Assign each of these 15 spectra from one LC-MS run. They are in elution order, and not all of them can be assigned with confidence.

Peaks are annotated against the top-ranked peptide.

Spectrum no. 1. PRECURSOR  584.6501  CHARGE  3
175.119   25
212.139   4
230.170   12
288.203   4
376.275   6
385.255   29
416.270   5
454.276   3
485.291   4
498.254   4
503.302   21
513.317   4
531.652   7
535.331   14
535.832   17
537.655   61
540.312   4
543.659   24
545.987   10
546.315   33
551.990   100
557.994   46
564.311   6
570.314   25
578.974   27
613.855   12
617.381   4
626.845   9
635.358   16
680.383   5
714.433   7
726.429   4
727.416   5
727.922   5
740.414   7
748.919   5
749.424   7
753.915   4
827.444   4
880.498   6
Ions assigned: y1 at 175.119 | y2 at 288.203 | y3 at 385.255 | y8^2+ at 498.254 | b2 at 416.270 | b3 at 503.302 | y4-H3PO4 at 454.276 | b3-H2O at 485.291 | cleaved tag at 230.170
Potential peptides:
* [TMT6plex]-SVSPRSLSRS[Phospho]PIR at M+1 [60%]
* [TMT6plex]-SVSPRS[Phospho]LSRSPIR at M+1 [5%]
* [TMT6plex]-SVSPRSLS[Phospho]RSPIR at M+1 [5%]
* none of these [30%]

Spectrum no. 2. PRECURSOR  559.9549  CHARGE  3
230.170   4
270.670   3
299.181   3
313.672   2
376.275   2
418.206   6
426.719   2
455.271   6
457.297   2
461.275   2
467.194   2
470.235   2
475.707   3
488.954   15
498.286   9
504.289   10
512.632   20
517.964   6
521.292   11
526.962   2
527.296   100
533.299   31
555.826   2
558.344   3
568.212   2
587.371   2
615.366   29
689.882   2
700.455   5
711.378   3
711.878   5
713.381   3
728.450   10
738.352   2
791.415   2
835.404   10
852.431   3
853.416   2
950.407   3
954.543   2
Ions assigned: y4 at 568.212 | y7 at 950.407 | y7^2+ at 475.707 | b3 at 457.297 | b4 at 558.344 | b5 at 615.366 | b6 at 728.450 | b8 at 954.543 | b9^2+ at 555.826 | y4-H3PO4 at 470.235 | y5-H3PO4^2+ at 313.672 | y7-H3PO4 at 852.431 | y7-H3PO4^2+ at 426.719 | y7-NH3^2+ at 467.194 | a5 at 587.371 | a6 at 700.455 | precursor-H3PO4^3+ at 527.296 | cleaved tag at 230.170
Potential peptides:
* [TMT6plex]-GLGTGLPERPRES[Phospho] [99%]

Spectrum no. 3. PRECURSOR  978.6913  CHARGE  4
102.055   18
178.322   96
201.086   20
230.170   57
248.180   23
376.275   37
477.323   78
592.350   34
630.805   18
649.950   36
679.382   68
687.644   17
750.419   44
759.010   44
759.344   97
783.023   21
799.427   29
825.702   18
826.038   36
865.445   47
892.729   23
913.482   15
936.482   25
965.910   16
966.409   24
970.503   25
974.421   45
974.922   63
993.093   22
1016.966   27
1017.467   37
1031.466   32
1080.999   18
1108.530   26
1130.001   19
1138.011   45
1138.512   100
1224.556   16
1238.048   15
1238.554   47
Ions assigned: y1 at 376.275 | y2 at 477.323 | y3 at 592.350 | y4 at 679.382 | y5 at 750.419 | y6 at 865.445 | y7 at 936.482 | y9 at 1108.530 | b8^2+ at 630.805 | b14^2+ at 974.421 | b14^3+ at 649.950 | b15^3+ at 687.644 | b17^2+ at 1138.011 | b17^3+ at 759.010 | b19^2+ at 1238.048 | b19^3+ at 825.702 | y18-NH3^2+ at 1031.466 | b14-NH3^2+ at 965.910 | internal-AE at 201.086 | immonium E at 102.055 | cleaved tag at 230.170 | b17^3+ M+1 at 759.344 | b19^3+ M+1 at 826.038 | b14-NH3^2+ M+1 at 966.409 | b14^2+ M+1 at 974.922 | b17^2+ M+1 at 1138.512
Potential peptides:
* [TMT6plex]-SQ[Deamidated]REEERDEEEEGNIVDAEAEEGDADASDTK[TMT6plex] [30%]
* [TMT6plex]-SQREEERDEEEEGN[Deamidated]IVDAEAEEGDADASDTK[TMT6plex] [25%]
* [TMT6plex]-SQREEER[Deamidated]DEEEEGNIVDAEAEEGDADASDTK[TMT6plex] [25%]
* none of these [20%]

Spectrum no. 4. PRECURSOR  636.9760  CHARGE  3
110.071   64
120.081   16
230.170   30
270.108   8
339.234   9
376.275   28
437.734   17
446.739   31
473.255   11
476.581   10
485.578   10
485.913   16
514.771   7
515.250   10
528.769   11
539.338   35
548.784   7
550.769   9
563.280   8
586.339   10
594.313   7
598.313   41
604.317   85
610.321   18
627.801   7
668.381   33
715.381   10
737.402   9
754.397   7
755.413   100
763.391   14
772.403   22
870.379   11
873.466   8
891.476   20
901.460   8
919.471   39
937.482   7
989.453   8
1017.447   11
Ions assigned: y1 at 376.275 | y2 at 539.338 | b6 at 870.379 | b7 at 1017.447 | y4-NH3 at 737.402 | y5-NH3^2+ at 437.734 | b3-H3PO4 at 473.255 | b4-H3PO4 at 586.339 | b5-H3PO4 at 715.381 | b6-H3PO4 at 772.403 | b7-H3PO4 at 919.471 | b8-H3PO4^2+ at 528.769 | a7 at 989.453 | immonium H at 110.071 | immonium F at 120.081 | cleaved tag at 230.170
Potential peptides:
* [TMT6plex]-S[Phospho]SSLEGFHSQYK[TMT6plex] at M+1 [20%]
* [TMT6plex]-SS[Phospho]SLEGFHSQYK[TMT6plex] at M+1 [15%]
* [TMT6plex]-SSS[Phospho]LEGFHSQYK[TMT6plex] at M+1 [10%]
* none of these [55%]

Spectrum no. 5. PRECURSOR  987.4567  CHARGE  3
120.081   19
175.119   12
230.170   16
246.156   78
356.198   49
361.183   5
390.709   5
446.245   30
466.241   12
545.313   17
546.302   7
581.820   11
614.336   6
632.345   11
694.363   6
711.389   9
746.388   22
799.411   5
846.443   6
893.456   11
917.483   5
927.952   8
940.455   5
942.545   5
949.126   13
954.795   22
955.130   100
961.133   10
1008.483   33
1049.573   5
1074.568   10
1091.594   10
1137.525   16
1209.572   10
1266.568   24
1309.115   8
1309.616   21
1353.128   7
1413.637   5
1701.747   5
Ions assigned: y1 at 175.119 | y2 at 246.156 | y3 at 361.183 | y5 at 614.336 | y6 at 711.389 | y6^2+ at 356.198 | b2 at 446.245 | b3 at 545.313 | b4 at 632.345 | b5 at 746.388 | b6 at 893.456 | b7 at 1008.483 | b8 at 1137.525 | b9 at 1266.568 | b10 at 1413.637 | y6-NH3 at 694.363 | y7-H3PO4^2+ at 390.709 | y10-H3PO4 at 1091.594 | y10-H3PO4^2+ at 546.302 | y11-H3PO4^2+ at 581.820 | y17-H3PO4^2+ at 927.952 | b22-H3PO4^2+ at 1309.115 | precursor-H3PO4^3+ at 954.795 | internal-PPRD at 466.241 | immonium F at 120.081 | cleaved tag at 230.170 | b22-H3PO4^2+ M+1 at 1309.616
Potential peptides:
* [TMT6plex]-TDVSNFDEEFTGEAPTLS[Phospho]PPRDAR [98%]

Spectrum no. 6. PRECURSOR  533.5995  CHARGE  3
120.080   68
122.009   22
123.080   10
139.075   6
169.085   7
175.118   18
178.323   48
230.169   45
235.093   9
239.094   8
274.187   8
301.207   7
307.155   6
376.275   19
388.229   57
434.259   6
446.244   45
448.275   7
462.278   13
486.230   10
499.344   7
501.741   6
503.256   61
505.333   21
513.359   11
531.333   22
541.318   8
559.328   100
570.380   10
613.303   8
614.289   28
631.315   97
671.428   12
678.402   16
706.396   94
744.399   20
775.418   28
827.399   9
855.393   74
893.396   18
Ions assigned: y1 at 175.118 | y2 at 274.187 | y3 at 388.229 | y4 at 503.256 | y5 at 631.315 | y6 at 744.399 | y7 at 893.396 | b2 at 446.244 | b3 at 559.328 | b4 at 706.396 | b5 at 855.393 | y4-NH3 at 486.230 | y5-H2O at 613.303 | y5-NH3 at 614.289 | y5-H2O^2+ at 307.155 | b3-H2O at 541.318 | a3 at 531.333 | a4 at 678.402 | a5 at 827.399 | immonium F at 120.080 | cleaved tag at 230.169
Potential peptides:
* [TMT6plex]-ESIFC[Methylthio]IQDNVR [75%]
* none of these [25%]

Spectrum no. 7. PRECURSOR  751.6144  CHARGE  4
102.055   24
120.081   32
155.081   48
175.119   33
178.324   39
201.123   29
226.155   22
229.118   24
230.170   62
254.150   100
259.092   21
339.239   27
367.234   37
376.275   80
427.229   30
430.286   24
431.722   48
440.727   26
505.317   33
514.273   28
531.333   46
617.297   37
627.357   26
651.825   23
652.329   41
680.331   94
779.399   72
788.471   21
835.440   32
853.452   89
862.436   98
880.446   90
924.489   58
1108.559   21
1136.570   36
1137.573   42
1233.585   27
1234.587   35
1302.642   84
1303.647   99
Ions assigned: y1 at 175.119 | y4 at 514.273 | y5 at 627.357 | y7 at 853.452 | y7^2+ at 427.229 | y8 at 924.489 | y10 at 1136.570 | b2 at 430.286 | b3 at 531.333 | b4 at 680.331 | b5 at 779.399 | b6 at 880.446 | b8 at 1108.559 | y7-H2O at 835.440 | y12-H3PO4 at 1302.642 | y12-H3PO4^2+ at 651.825 | b6-H2O at 862.436 | internal-PG at 155.081 | internal-VT at 201.123 | internal-VE at 229.118 | internal-PGV at 254.150 | internal-EE at 259.092 | internal-PGVL at 367.234 | immonium E at 102.055 | cleaved tag at 230.170 | y10 M+1 at 1137.573 | y12-H3PO4 M+1 at 1303.647
Potential peptides:
* [TMT6plex]-TVTC[Methylthio]VTVEEPGVLPS[Phospho]PDAPQ[Deamidated]ITTHR [90%]

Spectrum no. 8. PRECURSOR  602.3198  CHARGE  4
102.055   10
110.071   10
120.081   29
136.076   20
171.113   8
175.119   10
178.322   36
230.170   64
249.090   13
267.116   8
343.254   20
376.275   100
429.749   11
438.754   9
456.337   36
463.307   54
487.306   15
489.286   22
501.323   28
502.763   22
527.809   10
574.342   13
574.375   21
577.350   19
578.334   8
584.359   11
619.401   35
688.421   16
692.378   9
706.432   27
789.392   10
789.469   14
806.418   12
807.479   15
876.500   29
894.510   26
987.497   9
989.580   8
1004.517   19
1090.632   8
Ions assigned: y1 at 376.275 | y2 at 463.307 | y3 at 578.334 | y4 at 692.378 | y5 at 806.418 | y7 at 1004.517 | y7^2+ at 502.763 | b1 at 343.254 | b2 at 456.337 | b3 at 619.401 | b4 at 706.432 | b5 at 807.479 | b6 at 894.510 | y5-NH3 at 789.392 | y7-NH3 at 987.497 | b4-H2O at 688.421 | b5-H2O at 789.469 | b6-H2O at 876.500 | b7-H2O at 989.580 | b8-H2O at 1090.632 | internal-TM[Oxidation] at 249.090 | immonium F at 120.081 | immonium Y at 136.076 | cleaved tag at 230.170
Potential peptides:
* [TMT6plex]-LIYSTSLTM[Oxidation]FPTNNN[Deamidated]SK[TMT6plex] [75%]
* [TMT6plex]-LIYSTSLTM[Oxidation]FPTNN[Deamidated]NSK[TMT6plex] [25%]

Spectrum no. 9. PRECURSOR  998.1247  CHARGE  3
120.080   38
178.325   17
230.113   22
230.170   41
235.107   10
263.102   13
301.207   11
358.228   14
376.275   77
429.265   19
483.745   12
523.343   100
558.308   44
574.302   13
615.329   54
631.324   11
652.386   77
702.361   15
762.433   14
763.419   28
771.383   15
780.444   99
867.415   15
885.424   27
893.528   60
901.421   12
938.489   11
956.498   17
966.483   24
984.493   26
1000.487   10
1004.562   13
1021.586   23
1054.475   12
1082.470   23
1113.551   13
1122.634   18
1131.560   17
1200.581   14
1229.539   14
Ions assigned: y1 at 376.275 | y2 at 523.343 | y3 at 652.386 | y4 at 780.444 | y5 at 893.528 | y7 at 1131.560 | b1 at 358.228 | b3 at 574.302 | y4-H2O at 762.433 | y4-NH3 at 763.419 | y7-H2O at 1113.551 | immonium F at 120.080 | cleaved tag at 230.170
Potential peptides:
* [TMT6plex]-QESEQGPC[Methylthio]RRHM[Oxidation]EAS[Phospho]LQEFK[TMT6plex] at M+2 [55%]
* [TMT6plex]-QES[Phospho]EQGPC[Methylthio]RRHM[Oxidation]EASLQEFK[TMT6plex] at M+2 [15%]
* [TMT6plex]-QESEQ[Deamidated]GPC[Methylthio]RRHM[Oxidation]EAS[Phospho]LQEFK[TMT6plex] at M+1 [10%]
* none of these [20%]

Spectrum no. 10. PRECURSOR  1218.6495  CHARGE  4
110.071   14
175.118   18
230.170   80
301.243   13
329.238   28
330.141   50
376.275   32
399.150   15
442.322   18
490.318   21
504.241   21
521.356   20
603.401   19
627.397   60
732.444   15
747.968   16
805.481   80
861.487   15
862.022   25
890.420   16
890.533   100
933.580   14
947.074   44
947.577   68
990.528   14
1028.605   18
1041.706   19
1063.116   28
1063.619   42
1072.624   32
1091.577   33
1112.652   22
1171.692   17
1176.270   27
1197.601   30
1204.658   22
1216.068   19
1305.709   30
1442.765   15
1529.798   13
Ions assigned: y1 at 376.275 | y2 at 490.318 | y3 at 603.401 | y4 at 732.444 | y5 at 861.487 | y6 at 990.528 | y7 at 1091.577 | y8 at 1204.658 | y9 at 1305.709 | y10 at 1442.765 | y11 at 1529.798 | y20^2+ at 1216.068 | b1 at 329.238 | b2 at 442.322 | b5 at 1041.706 | b5^2+ at 521.356 | b7^2+ at 627.397 | b9^2+ at 747.968 | b10^2+ at 805.481 | b11^2+ at 862.022 | b12^2+ at 890.533 | b13^2+ at 947.074 | b14^2+ at 1028.605 | b15-H2O^2+ at 1063.116 | b15-NH3^2+ at 1063.619 | b16-H2O^2+ at 1112.652 | a1 at 301.243 | internal-PDAD at 399.150 | immonium H at 110.071 | cleaved tag at 230.170 | b13^2+ M+1 at 947.577
Potential peptides:
* [TMT6plex]-VILK[TMT6plex]EPDLQDLGIYSVVVPDADEDTSASHTLTEEELNK[TMT6plex] at M+1 [99%]

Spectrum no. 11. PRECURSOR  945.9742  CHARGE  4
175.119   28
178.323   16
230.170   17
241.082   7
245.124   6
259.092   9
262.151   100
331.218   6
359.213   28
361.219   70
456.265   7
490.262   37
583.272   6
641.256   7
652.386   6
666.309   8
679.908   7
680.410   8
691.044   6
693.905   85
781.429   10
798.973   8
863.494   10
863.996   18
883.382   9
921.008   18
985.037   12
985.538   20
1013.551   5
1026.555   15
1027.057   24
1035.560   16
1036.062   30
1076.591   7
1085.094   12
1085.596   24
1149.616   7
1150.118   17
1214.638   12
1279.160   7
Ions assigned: y1 at 175.119 | y2 at 262.151 | y3 at 361.219 | y4 at 490.262 | y5 at 641.256 | y7 at 883.382 | b1 at 359.213 | b2 at 456.265 | b4 at 652.386 | b5 at 781.429 | b8^2+ at 693.905 | b10^2+ at 798.973 | b11^2+ at 863.494 | b12^2+ at 921.008 | b13^2+ at 985.037 | b14^2+ at 1035.560 | b15^2+ at 1085.094 | b16^2+ at 1149.616 | y2-NH3 at 245.124 | b14-H2O^2+ at 1026.555 | b14-NH3^2+ at 1027.057 | b15-NH3^2+ at 1076.591 | a1 at 331.218 | internal-EE-H2O at 241.082 | internal-EE at 259.092 | internal-PLEDQ at 583.272 | cleaved tag at 230.170 | b11^2+ M+1 at 863.996 | b13^2+ M+1 at 985.538 | b14^2+ M+1 at 1036.062 | b15^2+ M+1 at 1085.596 | b16^2+ M+1 at 1150.118
Potential peptides:
* [TMT6plex]-EPPVEFTK[TMT6plex]PLEDQTVEEEATAVLEC[Trioxidation]EVSR [90%]

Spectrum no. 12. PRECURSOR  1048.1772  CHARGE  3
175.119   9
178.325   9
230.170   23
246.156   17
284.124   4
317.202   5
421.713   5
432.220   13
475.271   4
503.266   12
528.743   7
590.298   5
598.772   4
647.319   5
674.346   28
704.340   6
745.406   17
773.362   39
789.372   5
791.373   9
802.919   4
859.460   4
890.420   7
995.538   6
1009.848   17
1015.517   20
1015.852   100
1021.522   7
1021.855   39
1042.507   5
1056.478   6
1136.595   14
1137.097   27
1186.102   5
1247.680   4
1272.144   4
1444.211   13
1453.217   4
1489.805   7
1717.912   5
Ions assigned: y1 at 175.119 | y2 at 246.156 | y4 at 432.220 | y6 at 674.346 | y7 at 789.372 | b1 at 317.202 | b3 at 503.266 | b4 at 590.298 | b5 at 647.319 | b6 at 704.340 | b7 at 791.373 | b7-H2O at 773.362 | b10-H2O at 1056.478 | b20-H3PO4^2+ at 1186.102 | a3 at 475.271 | precursor-H3PO4^3+ at 1015.517 | precursor-NH3^3+ at 1042.507 | internal-PGE at 284.124 | cleaved tag at 230.170
Potential peptides:
* [TMT6plex]-SGESGGSPGEASILDELK[TMT6plex]T[Phospho]DLQ[Deamidated]GEAR [80%]
* [TMT6plex]-SGESGGS[Phospho]PGEASILDELK[TMT6plex]TDLQGEAR at M+1 [5%]

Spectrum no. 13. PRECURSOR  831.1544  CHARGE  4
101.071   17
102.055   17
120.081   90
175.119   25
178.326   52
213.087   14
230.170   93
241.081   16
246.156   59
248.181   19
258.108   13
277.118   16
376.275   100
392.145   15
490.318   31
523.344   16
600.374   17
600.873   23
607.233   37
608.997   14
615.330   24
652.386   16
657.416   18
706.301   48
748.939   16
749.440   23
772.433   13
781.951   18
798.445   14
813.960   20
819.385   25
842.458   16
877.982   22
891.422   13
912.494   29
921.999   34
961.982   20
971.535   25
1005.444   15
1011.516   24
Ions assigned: y1 at 175.119 | y2 at 246.156 | y5 at 607.233 | y6 at 706.301 | y7 at 819.385 | y9 at 1005.444 | b6^2+ at 600.374 | b9-H3PO4^2+ at 748.939 | b11-H3PO4^2+ at 877.982 | b12-NH3^2+ at 961.982 | b13-NH3^2+ at 1011.516 | internal-FED at 392.145 | immonium Q at 101.071 | immonium E at 102.055 | immonium F at 120.081 | cleaved tag at 230.170 | b6^2+ M+1 at 600.873 | b9-H3PO4^2+ M+1 at 749.440
Potential peptides:
* [TMT6plex]-ELEK[TMT6plex]LQLS[Phospho]DEESVFEDALVC[Methylthio]PDAR at M+2 [85%]
* [TMT6plex]-ELEK[TMT6plex]LQLSDEES[Phospho]VFEDALVC[Methylthio]PDAR at M+2 [5%]

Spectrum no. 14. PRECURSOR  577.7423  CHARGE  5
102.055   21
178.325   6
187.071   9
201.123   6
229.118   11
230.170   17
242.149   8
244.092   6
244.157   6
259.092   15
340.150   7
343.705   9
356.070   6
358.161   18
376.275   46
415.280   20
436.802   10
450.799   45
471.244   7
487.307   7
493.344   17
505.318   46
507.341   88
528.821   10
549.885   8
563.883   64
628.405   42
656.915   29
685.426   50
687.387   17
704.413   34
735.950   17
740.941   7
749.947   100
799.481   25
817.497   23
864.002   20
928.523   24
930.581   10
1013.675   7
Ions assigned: y1 at 376.275 | y2 at 505.318 | y4 at 704.413 | y5 at 817.497 | y6 at 930.581 | b3^2+ at 415.280 | b4^2+ at 450.799 | b5 at 1013.675 | b5^2+ at 507.341 | b6^2+ at 563.883 | b7^2+ at 628.405 | b8^2+ at 656.915 | b9^2+ at 685.426 | b10^2+ at 749.947 | b11^2+ at 799.481 | b12^2+ at 864.002 | b13^2+ at 928.523 | y2-H2O at 487.307 | y2-H2O^2+ at 244.157 | y4-NH3 at 687.387 | y4-H2O^2+ at 343.705 | b10-H2O^2+ at 740.941 | internal-Q[Deamidated]G at 187.071 | internal-EV-CO at 201.123 | internal-EV at 229.118 | internal-LQ at 242.149 | internal-Q[Deamidated]GG at 244.092 | internal-EE at 259.092 | internal-EVE-H2O at 340.150 | internal-EVE at 358.161 | internal-EEVI at 471.244 | immonium E at 102.055 | cleaved tag at 230.170
Potential peptides:
* [TMT6plex]-K[TMT6plex]LEALLQ[Deamidated]GGEVEEVILQAEK[TMT6plex] [99%]

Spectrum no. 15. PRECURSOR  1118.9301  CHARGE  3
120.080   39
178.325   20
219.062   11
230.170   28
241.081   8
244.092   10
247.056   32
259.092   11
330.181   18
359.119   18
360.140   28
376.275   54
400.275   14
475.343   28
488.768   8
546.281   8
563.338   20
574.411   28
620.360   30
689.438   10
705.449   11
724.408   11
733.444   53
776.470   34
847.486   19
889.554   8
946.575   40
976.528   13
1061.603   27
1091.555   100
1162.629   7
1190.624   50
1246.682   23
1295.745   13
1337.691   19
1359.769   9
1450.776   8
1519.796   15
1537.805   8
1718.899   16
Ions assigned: y1 at 376.275 | y2 at 475.343 | y3 at 574.411 | y4 at 689.438 | y5 at 776.470 | y6 at 889.554 | y7 at 946.575 | y8 at 1061.603 | y10 at 1246.682 | y11 at 1359.769 | y14 at 1718.899 | b2 at 400.275 | b3 at 563.338 | b4 at 620.360 | b5 at 733.444 | b6 at 847.486 | b7 at 976.528 | b8 at 1091.555 | b9 at 1190.624 | b10 at 1337.691 | b11 at 1450.776 | b12 at 1537.805 | b12-H2O at 1519.796 | a5 at 705.449 | a9 at 1162.629 | internal-PC[Methylthio]-CO at 219.062 | internal-NE at 244.092 | internal-PC[Methylthio] at 247.056 | internal-NED at 359.119 | internal-PC[Methylthio]I at 360.140 | immonium F at 120.080 | cleaved tag at 230.170
Potential peptides:
* [TMT6plex]-GLYGINEDVFLSVPC[Methylthio]ILGQN[Deamidated]GISDVVK[TMT6plex] [99%]

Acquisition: Biological source: Mus musculus. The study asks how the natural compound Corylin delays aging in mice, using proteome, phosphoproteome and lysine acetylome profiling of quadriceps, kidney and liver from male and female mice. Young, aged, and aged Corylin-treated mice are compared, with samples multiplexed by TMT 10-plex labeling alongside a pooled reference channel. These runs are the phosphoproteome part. Conditions of this sample: strain: C57BL/6J; material: quadriceps muscle; extract: TiO2 phosphopeptide enrichment (acetyl-lysine flow-through); sex: female; mixed groups: young, aged, aged + Corylin, pooled reference. Digestion protease: trypsin. Instrument used: Orbitrap Fusion Lumos.